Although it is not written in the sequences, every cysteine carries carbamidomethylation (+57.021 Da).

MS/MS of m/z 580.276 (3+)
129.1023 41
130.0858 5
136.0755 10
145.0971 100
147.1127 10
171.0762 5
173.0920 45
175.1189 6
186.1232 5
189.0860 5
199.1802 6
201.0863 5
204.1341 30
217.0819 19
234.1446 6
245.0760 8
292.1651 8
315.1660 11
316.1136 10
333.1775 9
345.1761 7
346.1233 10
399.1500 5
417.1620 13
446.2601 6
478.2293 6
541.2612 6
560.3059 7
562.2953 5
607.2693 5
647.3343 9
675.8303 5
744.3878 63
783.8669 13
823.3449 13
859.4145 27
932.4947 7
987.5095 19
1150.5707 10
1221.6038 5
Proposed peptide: TATDEAYKDPSNLQ[+0.9840]GK
Probability: 98%
Formula: C73H115N19O30 | Explained intensity: 89% | Backbone bonds with an ion: 13 of 15 | Taxon: Mus musculus | Order taken from the database: T1-A2, T3-D4
Assigned peaks: 129.1023 y1-H2O; 130.0858 y1-NH3; 136.0755 immonium Y; 145.0971 a2; 147.1127 y1; 173.0920 b2; 186.1232 y2-H2O; 189.0860 int(TD-CO); 201.0863 int(EA); 204.1341 y2; 217.0819 int(TD); 245.0760 int(DE); 292.1651 int(YK); 315.1660 y6-H2O++; 316.1136 int(DEA); 333.1775 y3; 346.1233 int(TDE); 417.1620 int(ATDE); 446.2601 y4; 478.2293 int(AYKD); 541.2612 int(PSNLQ[+0.9840]); 560.3059 y5; 647.3343 y6; 675.8303 y12++; 744.3878 y7; 783.8669 y14++; 859.4145 y8; 987.5095 y9; 1150.5707 y10; 1221.6038 y11

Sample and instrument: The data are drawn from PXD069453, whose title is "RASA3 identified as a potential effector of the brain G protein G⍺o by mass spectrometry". Species of origin: Mus musculus. Experimental condition: material: whole brain lysate immunoprecipitate; treatment: control IgG IP; extract: gel plug in-gel tryptic digest. Protease: trypsin. For these measurements the instrument was Q Exactive Plus and fragmentation was done by HCD.